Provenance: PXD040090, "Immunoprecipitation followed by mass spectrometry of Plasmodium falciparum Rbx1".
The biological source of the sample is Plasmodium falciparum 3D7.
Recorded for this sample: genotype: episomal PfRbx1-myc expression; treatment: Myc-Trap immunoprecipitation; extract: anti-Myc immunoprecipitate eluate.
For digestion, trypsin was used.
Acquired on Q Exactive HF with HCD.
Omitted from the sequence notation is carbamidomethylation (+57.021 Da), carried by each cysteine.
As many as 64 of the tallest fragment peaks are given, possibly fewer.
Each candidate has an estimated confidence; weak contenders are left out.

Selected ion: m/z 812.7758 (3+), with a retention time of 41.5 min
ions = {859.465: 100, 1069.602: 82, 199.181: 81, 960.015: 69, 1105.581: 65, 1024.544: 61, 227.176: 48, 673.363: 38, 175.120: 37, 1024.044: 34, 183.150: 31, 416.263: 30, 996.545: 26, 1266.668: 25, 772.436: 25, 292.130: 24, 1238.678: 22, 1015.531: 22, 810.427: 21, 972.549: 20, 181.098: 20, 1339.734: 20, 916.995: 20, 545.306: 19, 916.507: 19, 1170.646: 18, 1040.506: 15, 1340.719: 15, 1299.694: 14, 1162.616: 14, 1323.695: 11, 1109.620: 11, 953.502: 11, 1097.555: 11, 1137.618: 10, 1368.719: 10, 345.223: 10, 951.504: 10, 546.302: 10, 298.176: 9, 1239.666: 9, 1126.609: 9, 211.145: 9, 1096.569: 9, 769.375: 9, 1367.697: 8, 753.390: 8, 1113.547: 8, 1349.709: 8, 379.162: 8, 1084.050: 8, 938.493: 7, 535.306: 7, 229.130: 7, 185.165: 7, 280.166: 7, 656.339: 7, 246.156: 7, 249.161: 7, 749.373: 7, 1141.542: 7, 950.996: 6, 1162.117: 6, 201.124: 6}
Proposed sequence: not identified